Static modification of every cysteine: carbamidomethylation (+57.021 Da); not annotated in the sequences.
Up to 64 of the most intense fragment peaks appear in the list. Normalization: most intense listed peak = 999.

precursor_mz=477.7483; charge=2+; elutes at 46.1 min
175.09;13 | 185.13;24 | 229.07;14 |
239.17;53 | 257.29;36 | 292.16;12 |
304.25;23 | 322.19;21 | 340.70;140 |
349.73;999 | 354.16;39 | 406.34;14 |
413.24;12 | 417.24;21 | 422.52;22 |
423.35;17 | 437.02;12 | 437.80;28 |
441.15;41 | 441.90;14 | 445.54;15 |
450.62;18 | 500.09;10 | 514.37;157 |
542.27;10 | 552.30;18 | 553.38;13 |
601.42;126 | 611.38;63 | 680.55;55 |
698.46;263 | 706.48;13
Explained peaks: y2 304.25, y3 417.24, y4 514.37, y5 601.42, y6 698.46, y6 2+ 349.73, b2 257.29, b3 354.16, b4 441.15, y6-H2O 680.55, y6-H2O 2+ 340.70, b2-H2O 239.17
Putative IDs:
  (fo)-DLPSPIER | probable
Modified residues: formylation on the N-terminus
Share of listed intensity explained: 84%
Bonds covered: 5 of 7
Order not fixed by the main ion series: D1-L2, E7-R8

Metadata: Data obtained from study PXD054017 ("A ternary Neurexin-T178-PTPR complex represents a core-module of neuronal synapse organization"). The study's record names Mus musculus and Rattus norvegicus. Recorded for this sample: material: brain membrane fraction; genotype: HA-CBLN1 knock-in; treatment: affinity purification with anti-HA-CBLN1; method: Orbitrap Elite, CID top10. Proteins were digested with trypsin. Fragment tolerance: 0.5 m/z.